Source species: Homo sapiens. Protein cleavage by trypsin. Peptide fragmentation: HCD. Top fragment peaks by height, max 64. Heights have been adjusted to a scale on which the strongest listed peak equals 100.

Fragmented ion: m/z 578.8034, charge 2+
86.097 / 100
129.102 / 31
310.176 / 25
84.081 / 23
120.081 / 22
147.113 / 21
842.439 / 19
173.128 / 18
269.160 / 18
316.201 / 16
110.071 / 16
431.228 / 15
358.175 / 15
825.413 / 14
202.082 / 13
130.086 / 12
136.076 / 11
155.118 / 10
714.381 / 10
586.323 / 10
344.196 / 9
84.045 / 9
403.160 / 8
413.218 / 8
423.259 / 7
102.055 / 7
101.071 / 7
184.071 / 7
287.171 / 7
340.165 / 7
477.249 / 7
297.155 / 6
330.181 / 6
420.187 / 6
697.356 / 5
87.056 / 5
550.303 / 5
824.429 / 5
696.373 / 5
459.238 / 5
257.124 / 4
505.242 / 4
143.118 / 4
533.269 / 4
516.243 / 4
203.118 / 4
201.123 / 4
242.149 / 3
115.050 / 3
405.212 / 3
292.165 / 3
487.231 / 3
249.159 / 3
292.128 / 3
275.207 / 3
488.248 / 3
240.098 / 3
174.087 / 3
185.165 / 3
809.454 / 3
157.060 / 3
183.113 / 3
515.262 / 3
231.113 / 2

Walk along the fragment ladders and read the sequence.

The neutral mass of the precursor (m/z 578.8034, 2+) is 1155.592 Da.

y series | from C-terminus | start H2O + H+ (19.018):
y1 147.113: +128.095 = K
y2 310.176: +163.063 = Y
y3 423.259: +113.083 = L/I
y4 586.323: +163.064 = Y
y5 714.381: +128.058 = Q
y6 842.439: +128.058 = Q
Gap from the last y ion to MH+: 314.16 = a gap (could be K + W, in either order)

b ions, from the N-terminus, starting at a proton (1.007):
b(n) 115.050: +114.043 = possibly N, or G + G
b(n) 202.082: +87.032 = S

Joining the ladders at b 202.082 and y 842.439: 113.09 = L/I

Reading, N- to C-terminus: [114.043]SLQQYLYK (unresolved stretches are given as masses). Any L could be I.

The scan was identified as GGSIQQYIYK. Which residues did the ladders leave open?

The gap of 114.043 is GG, calculated 114.043.
Whole peptide: calculated 1155.592 Da, measured 1155.592.

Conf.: firm, 99%
Fragment ions:
86.097  Imm-L/I
129.102  y1-H2O
310.176  y2
84.081  Imm-K-NH3
147.113  y1
842.439  y6
173.128  int(SI-CO)
825.413  y6-NH3
202.082  b3
130.086  y1-NH3
136.076  Imm-Y
714.381  y5
586.323  y4
84.045  Imm-Q-NH3
423.259  y3
101.071  Imm-Q
184.071  b3-H2O
297.155  b4-H2O
420.187  int(QQY)
697.356  y5-NH3
87.056  a2
257.124  int(QQ)
533.269  int(IQQY)
201.123  int(SI)
242.149  int(IQ)
115.050  b2
405.212  int(QYI)
292.165  y2-H2O
292.128  int(QY)
174.087  a3
183.113  int(SI-H2O)